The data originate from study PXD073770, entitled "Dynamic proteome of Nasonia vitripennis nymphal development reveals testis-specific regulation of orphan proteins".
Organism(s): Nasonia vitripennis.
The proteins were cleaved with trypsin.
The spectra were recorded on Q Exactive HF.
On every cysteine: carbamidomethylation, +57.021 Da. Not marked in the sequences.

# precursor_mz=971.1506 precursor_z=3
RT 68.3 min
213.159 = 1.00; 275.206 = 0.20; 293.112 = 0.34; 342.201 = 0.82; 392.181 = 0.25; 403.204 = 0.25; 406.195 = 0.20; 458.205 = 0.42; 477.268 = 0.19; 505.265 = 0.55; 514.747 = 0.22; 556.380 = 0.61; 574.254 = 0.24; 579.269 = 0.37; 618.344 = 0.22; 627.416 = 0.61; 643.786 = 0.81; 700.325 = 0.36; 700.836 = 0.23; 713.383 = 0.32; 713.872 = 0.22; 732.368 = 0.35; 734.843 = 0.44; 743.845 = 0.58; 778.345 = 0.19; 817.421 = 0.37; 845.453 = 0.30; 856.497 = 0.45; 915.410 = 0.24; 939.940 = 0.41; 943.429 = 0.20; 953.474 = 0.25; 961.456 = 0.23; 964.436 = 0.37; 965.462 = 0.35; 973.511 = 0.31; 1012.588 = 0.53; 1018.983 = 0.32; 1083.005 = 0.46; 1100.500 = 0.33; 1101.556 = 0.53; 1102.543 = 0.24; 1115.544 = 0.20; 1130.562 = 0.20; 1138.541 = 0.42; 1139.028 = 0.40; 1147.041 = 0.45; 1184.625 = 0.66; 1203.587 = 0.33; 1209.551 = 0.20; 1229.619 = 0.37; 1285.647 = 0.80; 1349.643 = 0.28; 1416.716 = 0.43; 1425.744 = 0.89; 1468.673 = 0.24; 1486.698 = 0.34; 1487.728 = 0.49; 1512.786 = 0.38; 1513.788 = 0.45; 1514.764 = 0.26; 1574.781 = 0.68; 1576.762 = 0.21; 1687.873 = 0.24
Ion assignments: y3 (403.204); b8++ (458.205); b9++ (514.747); b5 (574.254); b10++ (579.269); b11++ (643.786); b12++ (700.325); y12++ (713.383); y6 (732.368); b13-H2O++ (734.843); b13++ (743.845); b7 (778.345); y7 (845.453); b8 (915.410); b17-NH3++ (961.456); parent-NH3+++ (965.462); y8 (973.511); y9 (1101.556); y10 (1229.619); y12 (1425.744); b13-H2O (1468.673); b13 (1486.698); y13 (1512.786); y13 iso1 (1513.788)
Leading candidate: RSSQDGFHLEELSPVQQQLSEINNR
Posterior probability: 99%
Formula: C122H195N39O44
Precursor error: +2.7 ppm
Matched intensity: 37%
Taxon: Nasonia vitripennis